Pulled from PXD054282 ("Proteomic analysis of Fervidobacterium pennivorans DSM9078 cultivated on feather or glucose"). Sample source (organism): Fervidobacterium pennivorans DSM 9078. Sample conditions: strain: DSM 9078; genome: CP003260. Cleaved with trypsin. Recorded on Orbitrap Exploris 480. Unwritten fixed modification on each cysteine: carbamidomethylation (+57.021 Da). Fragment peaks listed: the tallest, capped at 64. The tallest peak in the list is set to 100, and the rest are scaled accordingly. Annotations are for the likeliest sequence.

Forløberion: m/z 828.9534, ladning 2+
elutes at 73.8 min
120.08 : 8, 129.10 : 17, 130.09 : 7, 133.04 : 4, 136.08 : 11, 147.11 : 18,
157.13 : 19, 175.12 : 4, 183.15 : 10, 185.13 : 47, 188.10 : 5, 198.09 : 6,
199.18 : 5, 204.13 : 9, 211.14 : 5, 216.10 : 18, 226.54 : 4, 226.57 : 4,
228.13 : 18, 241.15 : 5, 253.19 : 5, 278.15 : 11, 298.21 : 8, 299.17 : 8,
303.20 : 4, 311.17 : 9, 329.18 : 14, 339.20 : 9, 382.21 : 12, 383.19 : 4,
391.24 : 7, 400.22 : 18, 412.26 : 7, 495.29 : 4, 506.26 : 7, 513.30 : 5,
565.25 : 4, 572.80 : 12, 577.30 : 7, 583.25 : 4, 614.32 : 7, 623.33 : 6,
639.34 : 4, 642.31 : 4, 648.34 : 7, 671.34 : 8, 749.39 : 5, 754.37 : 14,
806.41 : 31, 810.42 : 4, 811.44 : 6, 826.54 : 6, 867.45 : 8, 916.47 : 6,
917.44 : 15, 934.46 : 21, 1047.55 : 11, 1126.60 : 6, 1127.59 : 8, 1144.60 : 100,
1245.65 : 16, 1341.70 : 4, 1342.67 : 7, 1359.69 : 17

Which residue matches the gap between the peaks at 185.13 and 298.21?
The spacing comes out at 113.08. That corresponds to leucine or isoleucine (L/I), residue mass 113.08.

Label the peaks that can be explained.
- 147.11: y1 +K
- 278.15: y2 +M
- 391.24: y3 +I
- 506.26: y4 +D
- 577.30: y5 +A
- 648.34: y6 +A
- 749.39: y7 +T
- 806.41: y8 +G
- 934.46: y9 +Q
- 1047.55: y10 +I
- 1144.60: y11 +P
- 572.80: y11^2
- 1245.65: y12 +T
- 623.33: y12^2
- 1359.69: y13 +N
- 185.13: b2 +IA
- 298.21: b3 +I
- 412.26: b4 +N
- 513.30: b5 +T
- 129.10: y1-18
- 130.09: y1-17
- 917.44: y9-17
- 1126.60: y11-18
- 614.32: y12-18^2
- 1342.67: y13-17
- 671.34: y13-18^2
- 495.29: b5-18
- 157.13: a2
- 183.15: PI-28 internal
- 188.10: NT-28 internal
- 198.09: NT-18 internal
- 211.14: PI internal
- 216.10: NT internal
- 228.13: IN internal
- 299.17: AIN internal
- 311.17: INT-18 internal
- 329.18: INT internal
- 339.20: PIQ internal
- 400.22: AINT internal
- 1127.59: y11-18+i

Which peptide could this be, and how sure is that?
IAINTPIQGTAADIMK
Conf.: firm

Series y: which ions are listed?
y1, y2, y3, y4, y5, y6, y7, y8, y9, y10, y11, y12 and y13.

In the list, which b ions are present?
b2, b3, b4 and b5.

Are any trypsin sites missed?
No missed sites.